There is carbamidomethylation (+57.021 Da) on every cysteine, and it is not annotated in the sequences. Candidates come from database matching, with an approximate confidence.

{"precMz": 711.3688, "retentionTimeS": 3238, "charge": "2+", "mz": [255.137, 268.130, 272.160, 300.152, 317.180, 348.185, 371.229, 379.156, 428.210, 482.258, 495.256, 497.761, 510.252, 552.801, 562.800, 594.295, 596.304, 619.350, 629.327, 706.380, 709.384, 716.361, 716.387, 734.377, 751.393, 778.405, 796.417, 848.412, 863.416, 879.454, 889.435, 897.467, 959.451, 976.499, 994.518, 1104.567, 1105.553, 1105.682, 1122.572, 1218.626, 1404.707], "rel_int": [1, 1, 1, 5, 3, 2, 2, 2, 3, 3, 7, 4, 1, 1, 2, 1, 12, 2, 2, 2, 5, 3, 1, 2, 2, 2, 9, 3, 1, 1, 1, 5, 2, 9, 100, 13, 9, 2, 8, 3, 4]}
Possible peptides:
1) DALQPTSLTFSNK (99%)
Mass error: +2.3 ppm
Matched intensity: 81%
Cleavages seen: 8 of 12
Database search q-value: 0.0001
Protein: Low-density lipoprotein receptor-related protein 2 (LOC106585369, A0ABM3DW42)
Position in protein: 1013-1025
Precursor neutral mass: 1420.723 Da
Explained peaks:
- y3, 348.19
- y4, 495.26
- y5, 596.30
- y6, 709.38
- y7, 796.42
- y8, 897.47
- y9, 994.52
- y9^2+, 497.76
- y10, 1122.57
- b3, 300.15
- b4, 428.21
- y7-H2O, 778.41
- y8-H2O, 879.45
- y9-H2O, 976.50
- y10-H2O, 1104.57
- y10-NH3, 1105.55
- y11-NH3, 1218.63
- a3, 272.16

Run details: Digestion protease: trypsin. The mass spectrometer used for acquisition was timsTOF Pro.